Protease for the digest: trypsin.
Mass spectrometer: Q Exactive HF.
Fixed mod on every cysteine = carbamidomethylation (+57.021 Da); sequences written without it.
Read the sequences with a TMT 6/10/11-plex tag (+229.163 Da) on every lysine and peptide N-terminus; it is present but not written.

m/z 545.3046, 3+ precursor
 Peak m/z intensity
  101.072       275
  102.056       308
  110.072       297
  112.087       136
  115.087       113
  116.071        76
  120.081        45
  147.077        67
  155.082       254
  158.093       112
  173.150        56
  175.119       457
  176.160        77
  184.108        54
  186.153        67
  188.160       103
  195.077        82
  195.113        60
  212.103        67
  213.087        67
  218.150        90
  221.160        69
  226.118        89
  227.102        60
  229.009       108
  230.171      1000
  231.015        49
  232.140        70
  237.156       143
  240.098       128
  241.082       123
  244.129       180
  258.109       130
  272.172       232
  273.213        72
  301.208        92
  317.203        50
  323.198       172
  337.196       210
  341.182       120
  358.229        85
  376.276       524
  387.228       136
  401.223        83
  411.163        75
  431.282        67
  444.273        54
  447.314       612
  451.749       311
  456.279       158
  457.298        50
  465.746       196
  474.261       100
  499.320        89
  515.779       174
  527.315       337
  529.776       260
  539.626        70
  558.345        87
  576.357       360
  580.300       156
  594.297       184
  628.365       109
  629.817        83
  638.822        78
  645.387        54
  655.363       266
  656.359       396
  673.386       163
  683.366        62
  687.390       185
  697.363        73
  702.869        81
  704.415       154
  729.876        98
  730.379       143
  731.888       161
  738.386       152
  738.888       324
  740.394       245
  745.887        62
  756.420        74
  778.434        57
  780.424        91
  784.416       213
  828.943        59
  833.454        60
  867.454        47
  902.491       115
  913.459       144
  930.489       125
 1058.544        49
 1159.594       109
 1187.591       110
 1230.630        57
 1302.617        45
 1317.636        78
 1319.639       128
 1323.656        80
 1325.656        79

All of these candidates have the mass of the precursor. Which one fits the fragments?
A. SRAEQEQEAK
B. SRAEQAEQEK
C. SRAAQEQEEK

The answer is A.

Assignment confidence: 99%
Peak identities: [(101.072, "imm. Q"), (102.056, "imm. E"), (112.087, "imm. R-NH3"), (230.171, "tag ion"), (237.156, "b2++"), (317.203, "b1"), (337.196, "b4++"), (376.276, "y1"), (401.223, "b5++"), (447.314, "y2"), (456.279, "b2-NH3"), (465.746, "b6++"), (527.315, "b3-NH3"), (529.776, "b7++"), (539.626, "prec-NH3+++"), (558.345, "y3-H2O"), (576.357, "y3"), (594.297, "b8++"), (629.817, "b9++"), (645.387, "a4"), (656.359, "b4-NH3"), (673.386, "b4"), (687.390, "y4-NH3"), (704.415, "y4"), (784.416, "b5-NH3"), (833.454, "y5"), (902.491, "a6"), (913.459, "b6-NH3"), (930.489, "b6"), (1058.544, "b7"), (1159.594, "a8"), (1187.591, "b8")]